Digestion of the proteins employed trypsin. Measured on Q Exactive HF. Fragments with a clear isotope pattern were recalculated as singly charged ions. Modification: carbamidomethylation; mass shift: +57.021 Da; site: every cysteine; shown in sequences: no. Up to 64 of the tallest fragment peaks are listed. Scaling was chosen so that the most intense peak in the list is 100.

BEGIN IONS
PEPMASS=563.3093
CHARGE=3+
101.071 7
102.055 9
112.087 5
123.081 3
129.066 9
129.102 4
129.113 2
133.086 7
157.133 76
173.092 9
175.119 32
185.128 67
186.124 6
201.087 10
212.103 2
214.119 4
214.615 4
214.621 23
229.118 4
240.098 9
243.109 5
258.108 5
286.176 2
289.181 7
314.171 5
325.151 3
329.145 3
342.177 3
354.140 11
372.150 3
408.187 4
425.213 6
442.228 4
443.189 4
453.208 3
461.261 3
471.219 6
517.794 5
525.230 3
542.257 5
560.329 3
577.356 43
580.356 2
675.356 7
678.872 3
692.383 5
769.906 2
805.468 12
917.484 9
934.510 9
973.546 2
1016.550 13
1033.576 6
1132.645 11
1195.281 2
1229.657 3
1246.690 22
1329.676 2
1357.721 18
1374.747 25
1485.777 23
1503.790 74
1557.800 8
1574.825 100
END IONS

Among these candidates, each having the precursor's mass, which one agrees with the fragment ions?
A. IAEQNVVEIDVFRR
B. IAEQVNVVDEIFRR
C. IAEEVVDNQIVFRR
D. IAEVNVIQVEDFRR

The peptide is IAEQNVVEIDVFRR (A).

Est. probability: 0.99
Fragment assignments: immonium Q (101.07), immonium E (102.06), immonium R-NH3 (112.09), immonium R (129.11), a2 (157.13), int(AE-CO) (173.09), y1 (175.12), b2 (185.13), int(NV-CO) (186.12), int(AE) (201.09), int(NV) (214.12), int(VE) (229.12), int(EQ-H2O) (240.10), int(QN) (243.11), int(EQ) (258.11), a3 (286.18), y4^2 (289.18), b3 (314.17), int(AEQ) (329.15), int(QNV) (342.18), int(EQN-H2O) (354.14), int(EQN) (372.15), b4 (442.23), int(AEQN) (443.19), y3-NH3 (461.26), int(EQNV) (471.22), y4-NH3 (560.33), y4 (577.36), y5-NH3 (675.36), y11-H2O^2 (678.87), y5 (692.38), y6 (805.47), y7-NH3 (917.48), y7 (934.51), y8-NH3 (1016.55), y8 (1033.58), y9 (1132.65), y10-NH3 (1229.66), y10 (1246.69), y11 (1374.75), y12-H2O (1485.78), y12 (1503.79), y13-NH3 (1557.80), y13 (1574.83)